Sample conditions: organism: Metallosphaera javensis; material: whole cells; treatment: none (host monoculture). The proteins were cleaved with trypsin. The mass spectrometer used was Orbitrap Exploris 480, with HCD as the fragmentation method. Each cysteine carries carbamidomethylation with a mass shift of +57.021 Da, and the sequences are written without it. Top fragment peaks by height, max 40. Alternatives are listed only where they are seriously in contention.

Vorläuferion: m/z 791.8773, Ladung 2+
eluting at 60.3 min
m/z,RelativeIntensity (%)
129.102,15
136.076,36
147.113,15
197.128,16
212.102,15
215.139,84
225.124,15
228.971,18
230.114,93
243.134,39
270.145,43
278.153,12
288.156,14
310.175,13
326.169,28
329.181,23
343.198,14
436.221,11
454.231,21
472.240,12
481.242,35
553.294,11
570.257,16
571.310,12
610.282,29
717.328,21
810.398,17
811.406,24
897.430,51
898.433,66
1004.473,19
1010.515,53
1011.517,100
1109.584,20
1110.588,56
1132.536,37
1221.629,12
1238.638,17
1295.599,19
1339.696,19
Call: SSIYGASSLFYEMK, 0.99
PTMs: none
Molecular formula: C72H107N15O23S
Precursor mass error: +1.0 ppm
Explained intensity: 21%
Residues whose order the peaks leave open: S1-I3, G5-A6, S7-L9, Y11-E12
Fragment matches: y1-H2O+ 129.102; immonium Y 136.076; y1+ 147.113; b3-H2O+ 270.145; y2+ 278.153; b3+ 288.156; y4+ 570.257; y5+ 717.328; y8+ 1004.473; y10+ 1132.536; y11+ 1295.599